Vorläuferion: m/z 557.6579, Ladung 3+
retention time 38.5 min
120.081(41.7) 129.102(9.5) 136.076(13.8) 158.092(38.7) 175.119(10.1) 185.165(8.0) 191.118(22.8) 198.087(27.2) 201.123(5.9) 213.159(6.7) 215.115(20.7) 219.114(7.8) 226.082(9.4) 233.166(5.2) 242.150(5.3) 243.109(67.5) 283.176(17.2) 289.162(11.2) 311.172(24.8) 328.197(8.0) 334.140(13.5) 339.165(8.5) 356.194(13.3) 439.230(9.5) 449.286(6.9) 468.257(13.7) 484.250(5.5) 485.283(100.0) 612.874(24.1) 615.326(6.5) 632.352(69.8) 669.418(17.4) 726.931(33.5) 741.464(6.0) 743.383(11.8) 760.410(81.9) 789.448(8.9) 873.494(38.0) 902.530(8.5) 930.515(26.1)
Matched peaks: no assignments
Likeliest peptide: no confident match
Neutral mass: 1669.952 Da

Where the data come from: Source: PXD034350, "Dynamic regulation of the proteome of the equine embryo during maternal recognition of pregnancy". The biological source of the sample is Equus caballus. The study examines how the proteome and transcriptome of the equine embryo change during maternal recognition of pregnancy. Embryos were collected by uterine flushing from mares on days 10 to 13 after ovulation, and proteins were compared mainly between small (≤5 mm) and large (≥7 mm) embryos. Protease: trypsin. Measured on Q Exactive HF (HCD).